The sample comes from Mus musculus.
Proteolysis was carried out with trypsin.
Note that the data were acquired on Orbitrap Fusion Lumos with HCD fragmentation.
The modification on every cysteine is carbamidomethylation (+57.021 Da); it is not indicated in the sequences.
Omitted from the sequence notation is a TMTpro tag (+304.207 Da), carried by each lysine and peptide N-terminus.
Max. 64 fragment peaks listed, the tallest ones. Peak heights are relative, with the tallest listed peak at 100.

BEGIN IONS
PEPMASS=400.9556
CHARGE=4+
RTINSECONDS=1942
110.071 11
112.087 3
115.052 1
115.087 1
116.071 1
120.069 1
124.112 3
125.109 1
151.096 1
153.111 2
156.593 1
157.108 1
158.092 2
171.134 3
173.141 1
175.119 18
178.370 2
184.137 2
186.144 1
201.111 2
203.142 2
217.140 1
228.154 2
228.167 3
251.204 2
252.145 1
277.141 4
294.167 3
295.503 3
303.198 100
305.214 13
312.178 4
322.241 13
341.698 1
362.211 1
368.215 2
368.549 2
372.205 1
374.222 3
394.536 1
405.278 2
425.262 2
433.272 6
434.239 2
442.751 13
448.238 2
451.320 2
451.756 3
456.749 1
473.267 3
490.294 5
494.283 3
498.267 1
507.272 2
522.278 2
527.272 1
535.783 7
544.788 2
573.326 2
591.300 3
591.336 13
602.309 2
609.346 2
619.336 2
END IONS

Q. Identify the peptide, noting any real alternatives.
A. QGEHRPS(ph)LHR
Certainty: 0.99
Next best: none close

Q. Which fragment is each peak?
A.
| m/z | ion |
|---|---|
| 110.071 | imm. H |
| 112.087 | imm. R-NH3 |
| 156.593 | y2++ |
| 157.108 | y1-H2O |
| 158.092 | y1-NH3 |
| 175.119 | y1 |
| 294.167 | y2-H2O |
| 305.214 | cleaved tag |
| 312.178 | y2 |
| 374.222 | y6-H3PO4++ |
| 405.278 | a1 |
| 425.262 | y3 |
| 433.272 | b1 |
| 442.751 | y7-H3PO4++ |
| 448.238 | b5-NH3++ |
| 456.749 | b5++ |
| 473.267 | b2-NH3 |
| 490.294 | b2 |
| 494.283 | y4-H3PO4 |
| 507.272 | y8-H3PO4++ |
| 535.783 | y9-H3PO4++ |
| 591.336 | a3 |
| 602.309 | b3-NH3 |
| 619.336 | b3 |

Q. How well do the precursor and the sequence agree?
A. Calculated m/z 400.9562 implies an error of -1.4 ppm.

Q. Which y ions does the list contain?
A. y1, y2 and y3.

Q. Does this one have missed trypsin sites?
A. No.

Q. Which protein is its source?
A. Inositol 1,4,5-triphosphate receptor associated 2 (Irag2, Q60664), residues 396 to 405.